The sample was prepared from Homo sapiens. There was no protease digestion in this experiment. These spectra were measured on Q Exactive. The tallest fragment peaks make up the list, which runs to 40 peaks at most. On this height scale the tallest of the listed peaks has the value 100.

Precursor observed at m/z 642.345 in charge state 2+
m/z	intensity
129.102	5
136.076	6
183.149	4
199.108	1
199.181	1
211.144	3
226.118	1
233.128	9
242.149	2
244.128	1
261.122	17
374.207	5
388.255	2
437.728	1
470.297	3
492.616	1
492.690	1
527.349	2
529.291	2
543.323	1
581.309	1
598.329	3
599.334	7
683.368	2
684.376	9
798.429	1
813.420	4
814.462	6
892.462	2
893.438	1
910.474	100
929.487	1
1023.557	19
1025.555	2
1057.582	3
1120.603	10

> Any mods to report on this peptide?
None to report.

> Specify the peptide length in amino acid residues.
It contains 11 residues.

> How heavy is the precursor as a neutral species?
Using (m/z − 1.00728) × 2, the mass is 1282.675 Da.

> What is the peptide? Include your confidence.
{"YPLPEHRSTAL": "confident, 99%"}

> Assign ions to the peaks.
136.08 (imm. Y), 183.15 (int(PL-CO)), 211.14 (int(PL)), 233.13 (a2), 261.12 (b2), 374.21 (b3), 684.38 (y6), 813.42 (y7), 892.46 (y8-H2O), 893.44 (y8-NH3), 910.47 (y8), 1023.56 (y9), 1120.60 (y10)

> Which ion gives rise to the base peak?
Ion: y8. m/z: 910.474. Corresponds to the last 8 residues (PEHRSTAL), charge 1+.

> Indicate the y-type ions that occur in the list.
y6, y7, y8, y9 and y10.